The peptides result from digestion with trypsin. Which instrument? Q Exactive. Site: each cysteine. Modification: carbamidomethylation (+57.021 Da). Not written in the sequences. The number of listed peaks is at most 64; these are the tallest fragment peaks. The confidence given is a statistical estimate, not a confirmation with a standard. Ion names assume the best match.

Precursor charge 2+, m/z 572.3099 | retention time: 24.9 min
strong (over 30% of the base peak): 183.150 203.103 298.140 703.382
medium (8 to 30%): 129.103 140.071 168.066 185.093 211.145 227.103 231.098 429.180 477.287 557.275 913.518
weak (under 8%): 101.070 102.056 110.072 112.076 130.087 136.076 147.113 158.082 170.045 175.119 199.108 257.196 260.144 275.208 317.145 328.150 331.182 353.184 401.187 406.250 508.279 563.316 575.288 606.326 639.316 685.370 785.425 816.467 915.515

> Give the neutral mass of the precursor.
A neutral mass of 1142.605 Da follows from (m/z − 1.00728) × 2.

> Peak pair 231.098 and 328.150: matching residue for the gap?
The gap equals 97.052 and corresponds to proline (P), which has a residue mass of 97.053.

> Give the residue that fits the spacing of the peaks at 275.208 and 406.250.
The gap equals 131.042 and corresponds to methionine (M), which has a residue mass of 131.040.

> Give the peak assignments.
* 147.113 = y1 +K
* 275.208 = y2 +K
* 406.250 = y3 +M
* 477.287 = y4 +A
* 606.326 = y5 +E
* 703.382 = y6 +P
* 816.467 = y7 +I
* 913.518 = y8 +P
* 231.098 = b2 +TE
* 328.150 = b3 +P
* 129.103 = y1-H2O
* 130.087 = y1-NH3
* 257.196 = y2-H2O
* 685.370 = y6-H2O
* 203.103 = a2
* 183.150 = int PI-CO
* 199.108 = int EP-CO
* 211.145 = int PI
* 227.103 = int EP
* 260.144 = int MK
* 298.140 = int PEA
* 331.182 = int AMK
* 429.180 = int PEAM
* 508.279 = int PIPEA
* 557.275 = int PEAMK
* 639.316 = int PIPEAM
* 102.056 = Imm-E

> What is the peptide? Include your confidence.
#1 TEPIPEAMKK, probability 99%

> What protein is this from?
Uncharacterized protein (HMPREF9195_00888, A0AA87NR89, Treponema medium), residues 426 to 435.